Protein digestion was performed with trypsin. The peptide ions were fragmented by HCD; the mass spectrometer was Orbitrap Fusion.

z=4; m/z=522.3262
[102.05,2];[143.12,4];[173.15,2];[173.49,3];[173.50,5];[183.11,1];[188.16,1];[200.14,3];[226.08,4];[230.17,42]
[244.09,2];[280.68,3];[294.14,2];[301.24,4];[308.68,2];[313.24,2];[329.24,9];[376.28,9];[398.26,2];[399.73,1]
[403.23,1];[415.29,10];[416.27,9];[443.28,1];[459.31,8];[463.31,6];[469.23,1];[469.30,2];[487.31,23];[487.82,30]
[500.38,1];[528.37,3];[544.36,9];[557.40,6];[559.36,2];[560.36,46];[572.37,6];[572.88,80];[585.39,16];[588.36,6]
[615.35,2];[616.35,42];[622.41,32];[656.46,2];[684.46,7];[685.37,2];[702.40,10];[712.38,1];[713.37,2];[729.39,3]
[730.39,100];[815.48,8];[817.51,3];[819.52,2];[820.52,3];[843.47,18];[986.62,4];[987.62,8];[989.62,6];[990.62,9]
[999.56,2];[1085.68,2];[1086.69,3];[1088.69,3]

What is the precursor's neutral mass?
That works out to 2085.276 Da: (m/z − 1.00728) × 4.

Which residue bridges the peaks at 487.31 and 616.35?
Spacing 129.04 -> glutamate (E), residue mass 129.04.

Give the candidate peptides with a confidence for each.
[+229.1629]-VSAENIVGIGK[+229.1629]PSK[+229.1629]
Confidence in the match: 99%
Alternatives: none

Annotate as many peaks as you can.
E immonium: 102.05
int. EN-H2O: 226.08
tag ion: 230.17
int. EN: 244.09
y(3)++: 280.68
a(1)+: 301.24
b(1)+: 329.24
y(1)+: 376.28
b(2)-H2O+: 398.26
int. GK[+229.1629]: 415.29
b(2)+: 416.27
y(4)++: 459.31
y(2)+: 463.31
b(3)-H2O+: 469.30
b(3)+: 487.31
y(5)++: 487.82
int. IGK[+229.1629]: 528.37
y(6)++: 544.36
y(3)+: 560.36
y(7)++: 572.88
int. GIGK[+229.1629]: 585.39
a(4)+: 588.36
b(4)+: 616.35
y(8)++: 622.41
a(5)+: 702.40
b(5)-H2O+: 712.38
b(5)-NH3+: 713.37
b(5)+: 730.39
a(6)+: 815.48
b(6)+: 843.47
b(8)+: 999.56

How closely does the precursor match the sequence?
The calculated value is m/z 522.3264, and the resulting error is -0.4 ppm.

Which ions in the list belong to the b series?
b1, b2, b3, b4, b5, b6 and b8.

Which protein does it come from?
Titin (A0A480SN35), residues 17190 to 17203 (not unique: other genes encoding it, 19).